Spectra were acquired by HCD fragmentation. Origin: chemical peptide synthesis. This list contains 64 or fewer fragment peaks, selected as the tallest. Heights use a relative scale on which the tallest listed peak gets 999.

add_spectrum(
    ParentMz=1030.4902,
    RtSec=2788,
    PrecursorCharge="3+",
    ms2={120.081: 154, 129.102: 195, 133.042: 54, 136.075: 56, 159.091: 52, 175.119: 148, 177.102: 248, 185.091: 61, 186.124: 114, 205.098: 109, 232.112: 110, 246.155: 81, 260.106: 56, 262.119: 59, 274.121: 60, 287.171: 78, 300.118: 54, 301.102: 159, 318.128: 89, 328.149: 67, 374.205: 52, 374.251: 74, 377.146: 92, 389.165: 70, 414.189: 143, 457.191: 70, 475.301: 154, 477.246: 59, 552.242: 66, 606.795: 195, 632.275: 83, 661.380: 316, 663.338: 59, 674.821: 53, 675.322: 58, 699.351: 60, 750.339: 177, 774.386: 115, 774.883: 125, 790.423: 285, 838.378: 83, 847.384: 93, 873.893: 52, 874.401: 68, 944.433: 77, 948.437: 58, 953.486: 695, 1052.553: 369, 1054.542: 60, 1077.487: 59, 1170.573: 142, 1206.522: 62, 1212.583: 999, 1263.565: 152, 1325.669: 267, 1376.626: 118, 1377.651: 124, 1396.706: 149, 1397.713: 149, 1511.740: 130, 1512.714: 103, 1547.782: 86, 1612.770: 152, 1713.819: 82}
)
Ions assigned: 1212.583 (y9) | 953.486 (y7) | 1052.553 (y8) | 661.380 (y5) | 790.423 (y6) | 1325.669 (y10) | 177.102 (a2) | 606.795 (y9^2+) | 750.339 (b8) | 120.081 (imm F) | 475.301 (y4) | 1263.565 (b13) | 1612.770 (y13) | 1397.713 (y11 isotope) | 1396.706 (y11) | 175.119 (y1) | 1170.573 (y20^2+) | 1511.740 (y12) | 1376.626 (b14) | 186.124 (internal GK) | 232.112 (internal C(cam)V-CO) | 205.098 (b2) | 847.384 (b9) | 377.146 (b4) | 318.128 (internal TTD) | 838.378 (b17-H2O^2+) | 632.275 (b13^2+) | 1713.819 (y14) | 246.155 (y2) | 287.171 (internal TGK) | 374.251 (y3) | 457.191 (internal PTEE) | 389.165 (internal TTDA) | 874.401 (b18-NH3^2+) | 328.149 (internal PTE) | 1206.522 (b12) | 274.121 (internal IC(cam)) | 262.119 (b3) | 1077.487 (b11) | 663.338 (y10^2+) | 477.246 (y7^2+) | 948.437 (b10) | 260.106 (internal C(cam)V) | 136.075 (imm Y) | 133.042 (imm C(cam)) | 300.118 (internal TTD-H2O) | 159.091 (imm W) | 873.893 (b18-H2O^2+) | 374.205 (internal STGK)
Candidate: GFGDSTGKPTEEGLTTDAIC(cam)VYEWTKAR
Conf.: 99%
Close rivals: none found
PTMs: carbamidomethylation on C20
Explained intensity: 83%
Order taken from the database: G1-F2, S5-K8